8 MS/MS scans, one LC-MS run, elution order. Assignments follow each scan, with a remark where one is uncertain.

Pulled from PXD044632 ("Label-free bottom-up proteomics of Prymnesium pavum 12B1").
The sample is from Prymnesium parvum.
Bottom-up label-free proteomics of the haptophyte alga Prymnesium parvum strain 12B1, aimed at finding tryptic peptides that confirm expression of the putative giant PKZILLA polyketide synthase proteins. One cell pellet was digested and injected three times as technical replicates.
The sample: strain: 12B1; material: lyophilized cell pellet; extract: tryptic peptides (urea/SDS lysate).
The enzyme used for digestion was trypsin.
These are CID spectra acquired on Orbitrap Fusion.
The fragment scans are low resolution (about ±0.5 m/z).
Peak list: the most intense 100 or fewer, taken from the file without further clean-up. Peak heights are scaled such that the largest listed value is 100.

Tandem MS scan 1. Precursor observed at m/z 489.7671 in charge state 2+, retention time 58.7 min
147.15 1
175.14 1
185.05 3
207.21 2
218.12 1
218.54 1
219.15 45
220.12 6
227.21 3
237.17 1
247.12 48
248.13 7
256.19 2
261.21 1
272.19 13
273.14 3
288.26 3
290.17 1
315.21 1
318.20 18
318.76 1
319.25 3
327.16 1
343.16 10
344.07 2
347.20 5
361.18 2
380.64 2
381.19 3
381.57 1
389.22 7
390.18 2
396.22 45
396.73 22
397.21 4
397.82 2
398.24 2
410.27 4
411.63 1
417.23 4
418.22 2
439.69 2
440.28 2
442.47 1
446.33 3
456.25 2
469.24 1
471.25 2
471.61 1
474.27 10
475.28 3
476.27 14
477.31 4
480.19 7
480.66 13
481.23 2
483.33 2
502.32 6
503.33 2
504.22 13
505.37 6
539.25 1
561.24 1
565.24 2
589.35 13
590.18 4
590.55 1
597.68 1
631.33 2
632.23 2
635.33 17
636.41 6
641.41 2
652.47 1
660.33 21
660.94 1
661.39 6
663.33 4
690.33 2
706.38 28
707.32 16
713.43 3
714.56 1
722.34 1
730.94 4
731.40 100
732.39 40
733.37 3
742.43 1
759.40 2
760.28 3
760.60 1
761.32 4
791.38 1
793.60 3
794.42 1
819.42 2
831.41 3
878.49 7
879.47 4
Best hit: VFAALEEAK picked at isotope +1
How sure: very high
Alternatives: none found
PTMs: none | Elemental formula: C45H72N10O14 | Bond coverage: 7 of 8 | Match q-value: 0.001 | Observed mass: 977.520 Da (M+1 peak)
Peaks accounted for:
y3: 347.20
y4: 476.27
y5: 589.35
y6: 660.33
y7: 731.40
y8: 878.49
b2: 247.12
b3: 318.20
b4: 389.22
b5: 502.32
b8: 831.41
y7-H2O: 713.43
a2: 219.15
a5: 474.27
b4 iso1: 390.18
y4 iso1: 477.31
b5 iso1: 503.33
y5 iso1: 590.18
y7-H2O iso1: 714.56
y7 iso1: 732.39
y8 iso1: 879.47

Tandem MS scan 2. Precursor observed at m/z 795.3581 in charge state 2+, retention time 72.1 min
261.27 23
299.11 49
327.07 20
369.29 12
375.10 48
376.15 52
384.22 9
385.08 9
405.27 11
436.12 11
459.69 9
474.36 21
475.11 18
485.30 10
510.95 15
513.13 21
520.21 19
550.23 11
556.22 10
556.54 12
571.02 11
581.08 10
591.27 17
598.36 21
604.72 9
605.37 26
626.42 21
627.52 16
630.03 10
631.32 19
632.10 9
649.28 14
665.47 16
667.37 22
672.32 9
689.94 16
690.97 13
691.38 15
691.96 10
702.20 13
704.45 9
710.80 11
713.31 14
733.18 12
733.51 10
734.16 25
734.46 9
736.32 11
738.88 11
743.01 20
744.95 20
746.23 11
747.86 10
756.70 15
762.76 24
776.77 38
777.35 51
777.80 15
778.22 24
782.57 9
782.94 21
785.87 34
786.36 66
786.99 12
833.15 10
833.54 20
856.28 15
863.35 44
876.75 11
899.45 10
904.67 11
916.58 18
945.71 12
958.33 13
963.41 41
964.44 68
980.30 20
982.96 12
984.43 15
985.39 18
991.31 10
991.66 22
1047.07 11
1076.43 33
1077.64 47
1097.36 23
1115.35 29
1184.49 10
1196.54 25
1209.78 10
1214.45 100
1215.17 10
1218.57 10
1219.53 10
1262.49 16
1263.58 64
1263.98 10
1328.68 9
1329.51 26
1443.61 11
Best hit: YYGELTEQMVN[Deamidated]NK
How sure: moderate
Alternatives: YYGELTEQMVNN[Deamidated]K (very low)
The fragments leave the site open.
Observed mass: 1588.702 Da
Peaks accounted for for the leading candidate:
y3: 376.15
y4: 475.11
y7: 863.35
y8: 964.44
y9: 1077.64
y11: 1263.58
b2: 327.07
b3: 384.22
b4: 513.13
b7: 856.28
b8: 984.43
b9: 1115.35
b10: 1214.45
b11: 1329.51
b12: 1443.61
b10-H2O: 1196.54
a2: 299.11
precursor-H2O++: 786.36

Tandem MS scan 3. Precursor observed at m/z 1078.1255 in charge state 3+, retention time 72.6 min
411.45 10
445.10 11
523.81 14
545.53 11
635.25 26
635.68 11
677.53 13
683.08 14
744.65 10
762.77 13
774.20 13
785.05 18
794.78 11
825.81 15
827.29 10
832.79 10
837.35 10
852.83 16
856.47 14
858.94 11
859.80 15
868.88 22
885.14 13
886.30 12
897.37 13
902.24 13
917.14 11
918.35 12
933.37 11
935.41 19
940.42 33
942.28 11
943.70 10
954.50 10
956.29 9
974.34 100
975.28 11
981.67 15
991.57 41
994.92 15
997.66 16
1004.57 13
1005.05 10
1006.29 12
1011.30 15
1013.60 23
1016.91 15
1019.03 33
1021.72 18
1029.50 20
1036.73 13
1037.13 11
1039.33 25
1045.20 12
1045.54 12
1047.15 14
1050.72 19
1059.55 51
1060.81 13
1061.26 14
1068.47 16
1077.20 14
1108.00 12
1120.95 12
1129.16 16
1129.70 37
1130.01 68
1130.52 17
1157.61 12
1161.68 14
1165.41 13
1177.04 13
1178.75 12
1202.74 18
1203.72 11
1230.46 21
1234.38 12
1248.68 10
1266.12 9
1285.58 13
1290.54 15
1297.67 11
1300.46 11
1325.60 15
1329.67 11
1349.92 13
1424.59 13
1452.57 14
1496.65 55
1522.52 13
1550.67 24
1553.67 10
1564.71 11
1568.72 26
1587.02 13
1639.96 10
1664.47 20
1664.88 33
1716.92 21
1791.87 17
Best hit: no confident match
Observed mass: 3231.355 Da

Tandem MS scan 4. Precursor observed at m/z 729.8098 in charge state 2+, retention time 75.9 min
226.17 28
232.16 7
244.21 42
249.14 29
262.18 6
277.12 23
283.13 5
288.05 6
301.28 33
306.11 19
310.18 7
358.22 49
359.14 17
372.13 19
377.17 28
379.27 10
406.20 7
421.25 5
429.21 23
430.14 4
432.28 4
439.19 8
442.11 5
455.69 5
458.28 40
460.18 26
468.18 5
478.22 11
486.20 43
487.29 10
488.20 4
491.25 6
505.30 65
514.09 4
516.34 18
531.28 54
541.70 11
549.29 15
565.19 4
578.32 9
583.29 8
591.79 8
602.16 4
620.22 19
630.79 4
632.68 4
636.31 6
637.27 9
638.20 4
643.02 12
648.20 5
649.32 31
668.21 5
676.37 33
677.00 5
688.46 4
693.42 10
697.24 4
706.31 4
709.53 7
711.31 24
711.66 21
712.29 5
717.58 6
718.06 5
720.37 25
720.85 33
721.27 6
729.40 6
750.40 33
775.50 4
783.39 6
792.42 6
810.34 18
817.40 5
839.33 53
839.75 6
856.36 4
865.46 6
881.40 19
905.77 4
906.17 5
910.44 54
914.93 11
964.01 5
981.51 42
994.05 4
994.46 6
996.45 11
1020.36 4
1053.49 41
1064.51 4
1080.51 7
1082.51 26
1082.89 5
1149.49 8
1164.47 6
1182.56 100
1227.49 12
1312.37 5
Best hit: [Formyl]-YNATAAYC[Carbamidomethyl]HFGR
How sure: moderate
Alternatives: none found
Observed mass: 1457.605 Da
Peaks accounted for:
y2: 232.16
y3: 379.27
y4: 516.34
y5: 676.37
y6: 839.33
y7: 910.44
y7++: 455.69
y8: 981.51
y8++: 491.25
y9: 1082.51
y9++: 541.70
b2: 306.11
b3: 377.17
b4: 478.22
b5: 549.29
b6: 620.22
b7: 783.39
b9: 1080.51
b10: 1227.49
b11++: 643.02
y9-H2O: 1064.51
b2-H2O: 288.05
b4-H2O: 460.18
b5-H2O: 531.28
precursor-H2O++: 720.85

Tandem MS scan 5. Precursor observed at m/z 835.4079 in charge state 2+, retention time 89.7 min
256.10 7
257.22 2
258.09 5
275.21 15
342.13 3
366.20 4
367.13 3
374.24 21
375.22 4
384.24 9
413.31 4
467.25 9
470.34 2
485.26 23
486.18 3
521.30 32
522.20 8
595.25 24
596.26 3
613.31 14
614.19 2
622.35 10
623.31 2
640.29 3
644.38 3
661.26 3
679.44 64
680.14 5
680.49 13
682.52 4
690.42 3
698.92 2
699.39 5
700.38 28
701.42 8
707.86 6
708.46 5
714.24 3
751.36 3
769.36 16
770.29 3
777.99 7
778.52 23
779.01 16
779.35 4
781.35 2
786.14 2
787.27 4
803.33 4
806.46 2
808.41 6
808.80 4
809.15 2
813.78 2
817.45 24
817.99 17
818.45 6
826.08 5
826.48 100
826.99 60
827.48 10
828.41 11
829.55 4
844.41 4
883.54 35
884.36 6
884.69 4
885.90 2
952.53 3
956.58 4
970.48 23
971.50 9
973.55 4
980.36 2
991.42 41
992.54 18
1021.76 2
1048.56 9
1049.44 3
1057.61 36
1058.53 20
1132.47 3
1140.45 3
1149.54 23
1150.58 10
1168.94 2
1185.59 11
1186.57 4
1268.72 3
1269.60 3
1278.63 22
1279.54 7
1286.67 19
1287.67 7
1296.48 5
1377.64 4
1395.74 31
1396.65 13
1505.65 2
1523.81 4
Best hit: [Formyl]-NIQTQSSGFGTFVQK
How sure: high
Alternatives: none found
PTMs: formylation on the N-terminus | Elemental formula: C73H112N20O25 | Mass error: -5.7 ppm | Bond coverage: 13 of 14 | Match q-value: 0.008 | Species: Prymnesium parvum | Observed mass: 1668.801 Da
Peaks accounted for:
y2: 275.21
y3: 374.24
y4: 521.30
y5: 622.35
y6: 679.44
y8: 883.54
y9: 970.48
y10: 1057.61
y11: 1185.59
y12: 1286.67
y13++: 707.86
b2: 256.10
b3: 384.24
b4: 485.26
b5: 613.31
b6: 700.38
b8: 844.41
b9: 991.42
b10: 1048.56
b11: 1149.54
b13: 1395.74
b14: 1523.81
y2-NH3: 258.09
y7-H2O: 808.41
y9-H2O: 952.53
b3-H2O: 366.20
b4-H2O: 467.25
b5-H2O: 595.25
b7-H2O: 769.36
b9-H2O: 973.55
b11-NH3: 1132.47
b12-H2O: 1278.63
b13-H2O: 1377.64
b14-H2O: 1505.65
y3 iso1: 375.22
b4 iso1: 486.18
y4 iso1: 522.20
b5 iso1: 614.19
y5 iso1: 623.31
b6 iso1: 701.42
y8 iso1: 884.36
y9 iso1: 971.50
b9 iso1: 992.54
b10 iso1: 1049.44
y10 iso1: 1058.53
b11 iso1: 1150.58
y11 iso1: 1186.57
y12 iso1: 1287.67
b13 iso1: 1396.65

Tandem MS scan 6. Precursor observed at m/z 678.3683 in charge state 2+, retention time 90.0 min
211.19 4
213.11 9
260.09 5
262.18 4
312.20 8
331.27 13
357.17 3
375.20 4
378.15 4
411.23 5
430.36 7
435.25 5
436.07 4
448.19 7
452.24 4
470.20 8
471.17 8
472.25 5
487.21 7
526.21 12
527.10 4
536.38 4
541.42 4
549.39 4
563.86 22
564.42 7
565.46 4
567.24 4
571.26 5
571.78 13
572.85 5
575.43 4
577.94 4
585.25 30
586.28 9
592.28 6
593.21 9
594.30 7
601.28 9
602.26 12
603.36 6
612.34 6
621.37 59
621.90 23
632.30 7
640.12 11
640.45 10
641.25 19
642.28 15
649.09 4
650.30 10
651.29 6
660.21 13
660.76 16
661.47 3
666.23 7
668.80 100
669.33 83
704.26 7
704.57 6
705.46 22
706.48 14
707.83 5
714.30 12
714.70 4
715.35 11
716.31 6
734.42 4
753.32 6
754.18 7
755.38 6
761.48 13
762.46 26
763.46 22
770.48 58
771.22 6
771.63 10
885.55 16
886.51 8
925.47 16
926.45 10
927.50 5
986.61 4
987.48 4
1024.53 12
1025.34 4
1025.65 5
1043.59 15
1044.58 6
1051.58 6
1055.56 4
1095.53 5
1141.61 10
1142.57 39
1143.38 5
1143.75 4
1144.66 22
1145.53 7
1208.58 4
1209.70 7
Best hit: LPTGTDPWGVALK picked at isotope +1
How sure: very high
Alternatives: none found
PTMs: none | Elemental formula: C63H99N15O18 | Bond coverage: 10 of 12 | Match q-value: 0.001 | Species: Prymnesium parvum | Observed mass: 1354.722 Da (M+1 peak)
Peaks accounted for:
y3: 331.27
y4: 430.36
y7: 770.48
y8: 885.55
y9: 986.61
y10: 1043.59
y11: 1144.66
y12++: 621.37
b2: 211.19
b3: 312.20
b5: 470.20
b6: 585.25
b9: 925.47
b10: 1024.53
b11: 1095.53
b12: 1208.58
b5-H2O: 452.24
b6-H2O: 567.24
precursor-H2O++: 668.80
b6 iso1: 586.28
y8 iso1: 886.51
b9 iso1: 926.45
b10 iso1: 1025.34
y10 iso1: 1044.58
y11 iso1: 1145.53

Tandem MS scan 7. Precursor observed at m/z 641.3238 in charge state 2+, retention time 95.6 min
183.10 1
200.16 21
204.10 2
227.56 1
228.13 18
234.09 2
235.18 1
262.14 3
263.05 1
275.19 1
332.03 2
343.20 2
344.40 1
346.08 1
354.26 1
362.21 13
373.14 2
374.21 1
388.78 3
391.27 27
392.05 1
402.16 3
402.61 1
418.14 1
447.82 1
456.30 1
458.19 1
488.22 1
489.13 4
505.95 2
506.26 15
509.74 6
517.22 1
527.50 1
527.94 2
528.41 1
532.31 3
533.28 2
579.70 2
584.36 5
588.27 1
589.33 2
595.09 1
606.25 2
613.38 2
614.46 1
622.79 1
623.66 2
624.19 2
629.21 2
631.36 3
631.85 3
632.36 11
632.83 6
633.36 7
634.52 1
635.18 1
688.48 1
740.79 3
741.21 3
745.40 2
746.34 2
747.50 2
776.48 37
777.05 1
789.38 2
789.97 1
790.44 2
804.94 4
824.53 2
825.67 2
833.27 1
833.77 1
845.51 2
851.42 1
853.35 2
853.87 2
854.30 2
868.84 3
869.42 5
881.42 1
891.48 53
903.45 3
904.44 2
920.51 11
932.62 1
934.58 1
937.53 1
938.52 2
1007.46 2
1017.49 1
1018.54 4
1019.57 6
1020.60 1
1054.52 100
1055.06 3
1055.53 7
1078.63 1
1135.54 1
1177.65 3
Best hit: NLYDPFGLSAGK
How sure: very high
Alternatives: none found
PTMs: none | Elemental formula: C59H88N14O18 | Mass error: -5.5 ppm | Bond coverage: 6 of 11 | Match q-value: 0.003 | Species: Prymnesium parvum | Observed mass: 1280.633 Da | Termini: one end was not made by the enzyme
Peaks accounted for:
y4: 362.21
y6: 532.31
y8: 776.48
y8++: 388.78
y9: 891.48
y10: 1054.52
y11++: 584.36
b2: 228.13
b3: 391.27
b4: 506.26
b8: 920.51
b3-H2O: 373.14
b4-NH3: 489.13
b7-NH3: 790.44
b8-NH3: 903.45
a2: 200.16
precursor-H2O++: 632.36
b8-NH3 iso1: 904.44

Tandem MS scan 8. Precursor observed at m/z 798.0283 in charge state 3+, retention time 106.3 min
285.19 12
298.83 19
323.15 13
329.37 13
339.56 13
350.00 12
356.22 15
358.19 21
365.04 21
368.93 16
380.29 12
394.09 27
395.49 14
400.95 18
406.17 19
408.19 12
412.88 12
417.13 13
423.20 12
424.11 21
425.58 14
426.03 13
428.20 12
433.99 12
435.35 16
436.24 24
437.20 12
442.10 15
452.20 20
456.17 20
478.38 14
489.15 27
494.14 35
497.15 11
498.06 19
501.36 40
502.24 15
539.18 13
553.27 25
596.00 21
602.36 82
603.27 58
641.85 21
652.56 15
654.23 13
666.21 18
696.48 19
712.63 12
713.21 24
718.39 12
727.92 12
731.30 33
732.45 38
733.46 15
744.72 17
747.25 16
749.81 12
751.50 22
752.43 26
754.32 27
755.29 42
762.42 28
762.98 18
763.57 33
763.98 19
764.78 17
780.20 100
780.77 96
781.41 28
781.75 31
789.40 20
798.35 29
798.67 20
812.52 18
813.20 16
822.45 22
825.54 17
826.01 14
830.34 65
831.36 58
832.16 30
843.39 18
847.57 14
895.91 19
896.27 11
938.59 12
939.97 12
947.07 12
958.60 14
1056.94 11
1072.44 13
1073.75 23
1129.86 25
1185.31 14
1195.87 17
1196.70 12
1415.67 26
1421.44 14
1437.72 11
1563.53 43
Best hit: DITFNYASTDTADFVQ[Deamidated]TPTANV
How sure: moderate
Alternatives: DITFNYASTDTADFVQTPTAN[Deamidated]V (very low)
The fragments leave the site open.
Species: Prymnesium parvum | Observed mass: 2391.063 Da
Peaks accounted for for the leading candidate:
y5: 501.36
y6: 602.36
y7: 731.30
y8: 830.34
b6: 754.32
b7: 825.54
b13: 1415.67
b16++: 895.91
y3-H2O: 285.19
y5 iso1: 502.24